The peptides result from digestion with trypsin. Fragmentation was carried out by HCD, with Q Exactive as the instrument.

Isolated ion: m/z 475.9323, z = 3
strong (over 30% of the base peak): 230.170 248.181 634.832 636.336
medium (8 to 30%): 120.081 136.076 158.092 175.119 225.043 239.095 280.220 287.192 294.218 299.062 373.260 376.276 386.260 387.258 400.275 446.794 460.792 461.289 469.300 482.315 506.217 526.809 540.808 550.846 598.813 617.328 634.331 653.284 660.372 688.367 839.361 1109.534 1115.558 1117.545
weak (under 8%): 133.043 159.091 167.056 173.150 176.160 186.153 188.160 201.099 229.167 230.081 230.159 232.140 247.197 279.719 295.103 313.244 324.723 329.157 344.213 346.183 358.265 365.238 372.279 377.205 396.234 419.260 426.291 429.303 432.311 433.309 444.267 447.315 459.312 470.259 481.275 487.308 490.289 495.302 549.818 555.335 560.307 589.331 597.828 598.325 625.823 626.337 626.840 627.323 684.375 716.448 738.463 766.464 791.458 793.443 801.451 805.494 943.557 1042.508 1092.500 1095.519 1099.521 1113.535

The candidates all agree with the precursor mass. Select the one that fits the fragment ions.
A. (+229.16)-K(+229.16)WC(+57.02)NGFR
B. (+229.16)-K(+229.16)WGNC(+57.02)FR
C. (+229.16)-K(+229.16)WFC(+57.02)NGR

(+229.16)-K(+229.16)WFC(+57.02)NGR, option C. The counts of b and y ions that match are 6 for A, 6 for B and 12 for C.

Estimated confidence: 0.99
Assignments: imm F 120.08 | imm C(cam) 133.04 | y1-NH3 158.09 | imm W 159.09 | y1 175.12 | intact tag 230.17 | y2 232.14 | b1++ 294.22 | y3-NH3 329.16 | y3 346.18 | b2++ 387.26 | b3++ 460.79 | b3++ isotope 461.29 | parent-NH3+++ 470.26 | y4 506.22 | b4++ 540.81 | b5++ 597.83 | b6-H2O++ 617.33 | b6++ 626.34 | y5 653.28 | y6 839.36